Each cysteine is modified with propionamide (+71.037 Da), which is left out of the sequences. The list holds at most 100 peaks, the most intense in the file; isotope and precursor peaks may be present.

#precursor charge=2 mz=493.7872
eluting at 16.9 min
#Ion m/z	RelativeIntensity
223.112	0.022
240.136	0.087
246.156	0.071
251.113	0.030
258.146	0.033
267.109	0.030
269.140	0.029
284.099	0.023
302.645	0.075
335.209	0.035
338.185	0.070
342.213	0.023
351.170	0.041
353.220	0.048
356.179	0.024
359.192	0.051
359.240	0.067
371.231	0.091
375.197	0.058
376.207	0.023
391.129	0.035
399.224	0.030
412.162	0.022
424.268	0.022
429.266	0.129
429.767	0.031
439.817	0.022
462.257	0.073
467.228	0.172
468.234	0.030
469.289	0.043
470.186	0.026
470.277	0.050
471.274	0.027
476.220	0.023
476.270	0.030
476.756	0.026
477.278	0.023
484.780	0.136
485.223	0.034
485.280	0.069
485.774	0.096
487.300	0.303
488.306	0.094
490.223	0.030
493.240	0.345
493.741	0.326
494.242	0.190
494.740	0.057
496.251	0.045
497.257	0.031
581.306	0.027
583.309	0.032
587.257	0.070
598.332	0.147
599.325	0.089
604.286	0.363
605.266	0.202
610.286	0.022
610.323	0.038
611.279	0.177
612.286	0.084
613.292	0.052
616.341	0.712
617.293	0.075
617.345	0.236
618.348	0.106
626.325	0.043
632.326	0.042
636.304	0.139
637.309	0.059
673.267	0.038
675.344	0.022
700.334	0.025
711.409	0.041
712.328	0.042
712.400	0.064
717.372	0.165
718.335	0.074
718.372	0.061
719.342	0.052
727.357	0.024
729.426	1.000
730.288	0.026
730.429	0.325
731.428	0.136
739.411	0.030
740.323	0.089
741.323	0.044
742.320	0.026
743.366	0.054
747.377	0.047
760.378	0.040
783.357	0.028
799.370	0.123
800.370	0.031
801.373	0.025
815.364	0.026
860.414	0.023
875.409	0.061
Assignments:
246.16 → y2
359.24 → y3
487.30 → y4
616.34 → y5
729.43 → y6
429.27 → y7 2+
258.15 → b2
371.23 → b3
342.21 → y3-NH3
469.29 → y4-H2O
470.28 → y4-NH3
598.33 → y5-H2O
599.33 → y5-NH3
711.41 → y6-H2O
712.40 → y6-NH3
240.14 → b2-H2O
353.22 → b3-H2O
610.32 → b5-H2O
484.78 → precursor-H2O 2+
429.77 → y7 2+ isotope
485.28 → precursor-H2O 2+ isotope
488.31 → y4 isotope
617.35 → y5 isotope
618.35 → y5 2nd isotope
730.43 → y6 isotope
731.43 → y6 2nd isotope
Interpretation: EKLEQLAR (0.99)
Mods: none
Calculated monoisotopic mass: 985.5556 Da
Error: +4.3 ppm
Intensity explained: 47%
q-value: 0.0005
Termini: one end was not made by the enzyme

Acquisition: Species sampled: Homo sapiens. Conditions of this sample: material: cerebral cortex; clinical group: Alzheimer disease; extract: sarkosyl-insoluble fraction. Enzyme: trypsin. MS/MS acquired on timsTOF Pro.